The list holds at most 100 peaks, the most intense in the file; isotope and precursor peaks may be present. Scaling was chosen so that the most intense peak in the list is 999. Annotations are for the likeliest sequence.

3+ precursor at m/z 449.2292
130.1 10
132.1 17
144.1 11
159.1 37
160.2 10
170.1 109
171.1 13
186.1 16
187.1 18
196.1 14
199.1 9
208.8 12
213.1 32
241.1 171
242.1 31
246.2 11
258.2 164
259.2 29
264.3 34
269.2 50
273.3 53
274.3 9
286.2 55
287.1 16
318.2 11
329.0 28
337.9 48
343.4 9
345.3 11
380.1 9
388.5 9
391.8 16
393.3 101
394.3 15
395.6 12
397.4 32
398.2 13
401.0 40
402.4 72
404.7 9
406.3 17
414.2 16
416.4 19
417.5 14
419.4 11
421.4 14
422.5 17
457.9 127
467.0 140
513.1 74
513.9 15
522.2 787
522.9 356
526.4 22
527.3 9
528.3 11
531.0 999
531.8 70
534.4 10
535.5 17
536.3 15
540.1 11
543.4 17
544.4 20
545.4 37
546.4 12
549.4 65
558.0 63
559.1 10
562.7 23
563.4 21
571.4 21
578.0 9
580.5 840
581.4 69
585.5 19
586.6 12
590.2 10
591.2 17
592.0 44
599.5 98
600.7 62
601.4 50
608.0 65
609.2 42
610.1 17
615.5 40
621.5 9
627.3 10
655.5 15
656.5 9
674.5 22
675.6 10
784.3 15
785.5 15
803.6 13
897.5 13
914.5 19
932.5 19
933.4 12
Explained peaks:
  545.4 y4+
  273.3 y4++
  674.5 y5+
  337.9 y5++
  402.4 y6++
  467.0 y7++
  531.0 y8++
  580.5 y9++
  286.2 b2+
  393.3 y6-H2O++
  457.9 y7-H2O++
  258.2 a2+
  522.2 y8-H2O++ or y8-NH3++
  546.4 y4+ M+1
  675.6 y5+ M+1
Ranked matches:
- WVQEEEERLK | firm, 99%
Mods: none; Chemical formula: C59H92N16O20; Calculated monoisotopic mass: 1344.6674 Da; Backbone bonds with an ion: 6 of 9; Precursor neutral mass: 1344.666 Da; Residues whose order the peaks leave open: E7-K10

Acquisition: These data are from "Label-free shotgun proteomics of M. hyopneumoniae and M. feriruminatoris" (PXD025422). The study's record names Mesomycoplasma hyopneumoniae 232 and Mycoplasma feriruminatoris. Cleavage enzyme: trypsin. Instrument = LTQ Orbitrap Velos; fragmentation = CID. Fragments were measured at unit resolution, so match them within 0.5 m/z.